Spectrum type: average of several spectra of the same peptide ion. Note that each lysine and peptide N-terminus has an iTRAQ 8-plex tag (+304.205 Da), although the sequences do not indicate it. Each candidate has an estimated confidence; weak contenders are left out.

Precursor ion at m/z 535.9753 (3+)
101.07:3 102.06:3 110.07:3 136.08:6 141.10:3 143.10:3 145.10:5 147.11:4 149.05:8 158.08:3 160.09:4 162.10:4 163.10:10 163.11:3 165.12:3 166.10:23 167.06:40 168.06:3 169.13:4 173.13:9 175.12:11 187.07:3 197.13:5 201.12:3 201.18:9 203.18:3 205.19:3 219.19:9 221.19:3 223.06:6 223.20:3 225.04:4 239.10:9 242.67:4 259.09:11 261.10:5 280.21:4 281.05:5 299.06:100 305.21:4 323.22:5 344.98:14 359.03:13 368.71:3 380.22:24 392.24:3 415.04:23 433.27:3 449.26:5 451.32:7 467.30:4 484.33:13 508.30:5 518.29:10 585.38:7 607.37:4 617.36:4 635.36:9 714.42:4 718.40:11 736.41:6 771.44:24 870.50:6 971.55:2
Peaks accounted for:
102.06,imm. E
175.12,y1+
242.67,y4++
305.21,intact tag
392.24,b1+
449.26,b2+
467.30,y4-NH3+
484.33,y4+
508.30,a3+
518.29,b3-H2O+
585.38,y5+
607.37,a4+
617.36,b4-H2O+
635.36,b4+
714.42,y6+
718.40,b5-H2O+
736.41,b5+
771.44,y7+
870.50,y8+
971.55,y9+
Interpretation: SGSVTVGETPVIR, near certain
Molecular formula: C62[13C]7H120N19[15N]O23
Monoisotopic mass: 1604.9040 Da
Species: Escherichia coli
Order taken from the database: S3-V4, P10-I12

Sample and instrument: Organism: Escherichia coli. Fragmentation by HCD.